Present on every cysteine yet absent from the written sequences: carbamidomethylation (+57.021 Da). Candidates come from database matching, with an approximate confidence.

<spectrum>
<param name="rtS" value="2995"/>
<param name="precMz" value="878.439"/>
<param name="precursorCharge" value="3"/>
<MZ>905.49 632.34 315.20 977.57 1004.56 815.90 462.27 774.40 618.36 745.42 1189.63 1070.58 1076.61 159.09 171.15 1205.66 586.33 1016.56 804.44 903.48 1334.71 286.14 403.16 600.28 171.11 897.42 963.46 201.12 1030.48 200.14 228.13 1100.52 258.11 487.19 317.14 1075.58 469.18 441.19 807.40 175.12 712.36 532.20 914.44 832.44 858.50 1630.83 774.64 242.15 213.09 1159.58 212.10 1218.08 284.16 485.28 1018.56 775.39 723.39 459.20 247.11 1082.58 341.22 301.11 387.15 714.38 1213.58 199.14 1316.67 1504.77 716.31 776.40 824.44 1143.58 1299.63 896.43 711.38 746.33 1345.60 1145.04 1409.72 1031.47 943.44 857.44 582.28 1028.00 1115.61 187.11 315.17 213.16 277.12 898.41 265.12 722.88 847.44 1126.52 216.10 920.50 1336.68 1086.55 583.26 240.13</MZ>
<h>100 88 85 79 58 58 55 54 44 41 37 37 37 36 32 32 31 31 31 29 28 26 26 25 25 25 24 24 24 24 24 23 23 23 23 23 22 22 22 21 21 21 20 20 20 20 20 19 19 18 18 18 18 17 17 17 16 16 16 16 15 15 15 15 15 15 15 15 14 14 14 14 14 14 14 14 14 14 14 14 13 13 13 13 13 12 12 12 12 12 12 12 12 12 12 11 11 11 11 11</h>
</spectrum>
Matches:
1) EGNWISNISQTDVNAVTWGVFPAK, probability 99%
Mods: none; Chemical formula: C119H177N31O37; Calculated mass: 2632.2922 Da; Order taken from the database: E1-N3, S6-I8, S9-Q10, T11-D12, N14-A15, G19-V20, P22-K24
Annotation:
m/z 159.09: immonium W
m/z 200.14: y2-H2O
m/z 201.12: y2-NH3
m/z 301.11: b3
m/z 315.20: y3
m/z 317.14: internal-SQT
m/z 459.20: a4
m/z 462.27: y4
m/z 469.18: b4-H2O
m/z 487.19: b4
m/z 583.26: b5-NH3
m/z 600.28: b5
m/z 618.36: y6
m/z 804.44: y7
m/z 896.43: b8-H2O
m/z 905.49: y8
m/z 914.44: b8
m/z 1004.56: y9
m/z 1189.63: y11
m/z 1345.60: b12
m/z 1504.77: y14

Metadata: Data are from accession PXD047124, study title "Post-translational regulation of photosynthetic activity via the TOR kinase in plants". The sample is from Nicotiana benthamiana. The sample: material: leaf; treatment: AZD-8055 (TOR inhibitor); dose: 10 µM. Digestion: trypsin. Instrument used: Q Exactive. Fragmentation used: HCD.